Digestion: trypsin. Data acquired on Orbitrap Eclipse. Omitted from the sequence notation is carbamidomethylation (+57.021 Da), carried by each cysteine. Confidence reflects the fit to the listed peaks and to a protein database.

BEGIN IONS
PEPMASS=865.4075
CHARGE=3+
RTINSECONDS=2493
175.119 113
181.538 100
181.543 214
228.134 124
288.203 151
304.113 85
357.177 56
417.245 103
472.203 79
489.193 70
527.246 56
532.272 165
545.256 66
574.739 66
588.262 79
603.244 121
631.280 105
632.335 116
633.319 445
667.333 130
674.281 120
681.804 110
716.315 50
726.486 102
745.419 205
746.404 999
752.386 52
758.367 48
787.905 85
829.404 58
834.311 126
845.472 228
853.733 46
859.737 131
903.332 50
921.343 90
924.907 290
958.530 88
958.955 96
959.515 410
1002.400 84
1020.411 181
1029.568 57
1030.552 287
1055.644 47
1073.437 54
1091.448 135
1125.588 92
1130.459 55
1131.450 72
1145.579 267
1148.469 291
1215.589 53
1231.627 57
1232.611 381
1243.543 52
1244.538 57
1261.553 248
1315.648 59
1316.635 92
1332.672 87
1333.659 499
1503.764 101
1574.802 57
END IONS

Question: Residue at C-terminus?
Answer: That is arginine (R).

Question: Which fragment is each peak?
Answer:
  175.119 y1 +R
  288.203 y2 +L
  417.245 y3 +E
  532.272 y4 +N(+0.98)
  633.319 y5 +T
  746.404 y6 +L
  845.472 y7 +V
  959.515 y8 +N
  1030.552 y9 +A
  1145.579 y10 +D
  1232.611 y11 +S
  1333.659 y12 +T
  667.333 y12 2+
  1503.764 y14 +GI
  752.386 y14 2+
  1574.802 y15 +A
  787.905 y15 2+
  228.134 b2 +LN
  357.177 b3 +E
  472.203 b4 +D
  603.244 b5 +M
  674.281 b6 +A
  834.311 b7 +C
  921.343 b8 +S
  1020.411 b9 +V
  1091.448 b10 +A
  1148.469 b11 +G
  1261.553 b12 +I
  1215.589 y11-NH3
  1315.648 y12-H2O
  1316.635 y12-NH3
  903.332 b8-H2O
  1002.400 b9-H2O
  1073.437 b10-H2O
  1130.459 b11-H2O
  1131.450 b11-NH3
  1243.543 b12-H2O
  1244.538 b12-NH3
  859.737 parent-NH3 3+
  304.113 int TSD

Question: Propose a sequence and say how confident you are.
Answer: LNEDMACSVAGITSDANVLTN(+0.98)ELR (prob. 0.99)

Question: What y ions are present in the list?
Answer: y1, y2, y3, y4, y5, y6, y7, y8, y9, y10, y11, y12, y14 and y15.

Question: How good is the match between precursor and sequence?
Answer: Theoretical m/z = 865.4073, thus error = +0.3 ppm.

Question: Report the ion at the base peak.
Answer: Ion y6 is the peak at m/z 746.404: the last 6 residues (LTNELR), charge 1+.